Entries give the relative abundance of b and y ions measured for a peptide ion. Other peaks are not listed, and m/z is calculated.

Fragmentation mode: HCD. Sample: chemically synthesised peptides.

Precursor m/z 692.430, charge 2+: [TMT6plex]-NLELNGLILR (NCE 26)
175.119   100 [y1]
288.203   10 [y2]
344.213   68 [b1]
457.297   51 [b2]
571.393   12 [y5]
586.340   80 [b3]
685.436   45 [y6]
699.424   30 [b4]
798.520   87 [y7]
813.467   19 [b5]
870.488   41 [b6]
927.562   62 [y8]
983.572   72 [b7]
1040.646   73 [y9]
1096.656   81 [b8]
1209.740   90 [b9]

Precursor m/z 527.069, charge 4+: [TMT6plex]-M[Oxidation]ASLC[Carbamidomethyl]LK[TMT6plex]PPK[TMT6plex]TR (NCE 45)
175.119   50 [y1]
276.167   6 [y2]
365.742   5 [y4^2]
377.206   8 [b1]
395.601   2 [y6^3]
414.269   46 [y5^2]
433.296   4 [y7^3]
448.243   5 [b2]
486.639   4 [y8^3]
524.334   11 [y9^3]
535.275   8 [b3]
553.344   10 [y10^3]
577.023   25 [y11^3]
592.898   13 [y6^2]
648.359   6 [b4]
729.455   16 [y8^2]
730.477   20 [y4]
785.997   9 [y9^2]
808.389   2 [b5]
827.530   100 [y5]
829.513   20 [y10^2]
865.032   22 [y11^2]

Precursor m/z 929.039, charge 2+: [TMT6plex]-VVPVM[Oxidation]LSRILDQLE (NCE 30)
329.239   61 [b1]
428.307   100 [b2]
564.344   4 [b8^2]
624.428   4 [b4]
677.428   4 [b10^2]
734.942   79 [b11^2]
798.971   14 [b12^2]
855.513   18 [b13^2]
1429.772   14 [y12]

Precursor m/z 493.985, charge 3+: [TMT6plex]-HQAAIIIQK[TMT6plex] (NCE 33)
248.147   14 [b2^2]
252.671   3 [y2^2]
283.666   43 [b3^2]
309.213   7 [y3^2]
319.185   100 [b4^2]
367.229   7 [b1]
375.727   46 [b5^2]
376.276   45 [y1]
432.269   6 [b6^2]
495.288   6 [b2]
504.334   82 [y2]
566.325   9 [b3]
617.418   60 [y3]
637.362   54 [b4]
730.502   21 [y4]
750.446   48 [b5]
843.586   3 [y5]
863.530   16 [b6]
976.614   1 [b7]

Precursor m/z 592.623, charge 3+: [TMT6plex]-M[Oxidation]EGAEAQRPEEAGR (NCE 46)
175.119   43 [y1]
232.140   8 [y2]
303.178   45 [y3]
329.661   8 [y6^2]
377.206   3 [b1]
407.712   4 [y7^2]
432.220   28 [y4]
471.741   2 [y8^2]
506.248   6 [b2]
507.260   26 [y9^2]
561.263   14 [y5]
563.270   7 [b3]
571.781   2 [y10^2]
607.300   6 [y11^2]
634.307   6 [b4]
635.810   27 [y12^2]
658.315   100 [y6]
700.332   23 [y13^2]
737.346   5 [b11^2]
763.349   5 [b5]
834.386   1 [b6]
1013.512   1 [y9]
1399.656   2 [y13]

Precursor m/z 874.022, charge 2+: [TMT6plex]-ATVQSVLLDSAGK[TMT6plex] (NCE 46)
301.207   84 [b1]
376.276   24 [y1]
402.255   100 [b2]
410.242   2 [y6^2]
433.297   29 [y2]
501.323   43 [b3]
504.334   11 [y3]
591.366   30 [y4]
629.382   45 [b4]
706.393   8 [y5]
716.414   37 [b5]
815.482   10 [b6]
819.477   6 [y6]
928.567   4 [b7]
932.561   4 [y7]
1118.662   1 [y9]
1156.677   1 [b9]